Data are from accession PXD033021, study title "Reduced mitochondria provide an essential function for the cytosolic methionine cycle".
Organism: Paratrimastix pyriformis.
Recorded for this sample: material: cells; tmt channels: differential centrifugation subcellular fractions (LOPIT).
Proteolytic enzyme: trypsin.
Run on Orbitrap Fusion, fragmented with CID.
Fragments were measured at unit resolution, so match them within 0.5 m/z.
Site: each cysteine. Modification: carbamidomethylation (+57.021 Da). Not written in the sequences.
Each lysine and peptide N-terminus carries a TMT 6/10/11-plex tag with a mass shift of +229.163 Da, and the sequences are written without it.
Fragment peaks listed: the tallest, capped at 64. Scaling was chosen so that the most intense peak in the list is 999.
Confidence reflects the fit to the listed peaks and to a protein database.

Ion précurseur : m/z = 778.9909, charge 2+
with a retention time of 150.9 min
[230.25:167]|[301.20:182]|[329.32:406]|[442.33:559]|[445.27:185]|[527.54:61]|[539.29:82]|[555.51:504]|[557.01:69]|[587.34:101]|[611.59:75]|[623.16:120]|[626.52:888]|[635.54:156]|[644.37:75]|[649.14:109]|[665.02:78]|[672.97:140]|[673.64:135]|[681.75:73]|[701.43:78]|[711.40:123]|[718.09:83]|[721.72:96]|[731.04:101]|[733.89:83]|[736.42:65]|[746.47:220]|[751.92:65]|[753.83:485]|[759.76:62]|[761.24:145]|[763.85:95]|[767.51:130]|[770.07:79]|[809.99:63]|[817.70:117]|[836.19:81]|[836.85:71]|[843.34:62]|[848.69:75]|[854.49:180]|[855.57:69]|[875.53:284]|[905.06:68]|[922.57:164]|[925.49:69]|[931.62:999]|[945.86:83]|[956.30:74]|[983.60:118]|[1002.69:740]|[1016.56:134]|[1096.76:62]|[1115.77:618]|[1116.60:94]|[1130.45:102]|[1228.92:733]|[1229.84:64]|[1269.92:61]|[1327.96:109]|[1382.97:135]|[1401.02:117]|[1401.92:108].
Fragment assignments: 301.20 (a1); 329.32 (b1); 442.33 (b2); 527.54 (a3); 555.51 (b3); 626.52 (b4); 770.07 (parent-H2O^2+); 836.85 (b6); 931.62 (y8); 983.60 (b7); 1002.69 (y9); 1115.77 (y10); 1116.60 (y10 13C); 1228.92 (y11); 1229.84 (y11 13C); 1269.92 (b10); 1382.97 (b11)
Leading candidate: VLLAPLFSQALR
Confidence: 0.99
Mods: only the fixed ones | Molecular formula: C71[13C]4H126N17[15N]O17 | Mass error: +1.3 ppm | Bonds covered: 8 of 11 | From protein: C2 domain-containing protein (PAPYR_905, A0ABQ8UT28) | Protein positions: 1261-1272 | Species: Paratrimastix pyriformis | Measured neutral mass: 1555.967 Da | Order not shown by the fragments: P5-L6, S8-A10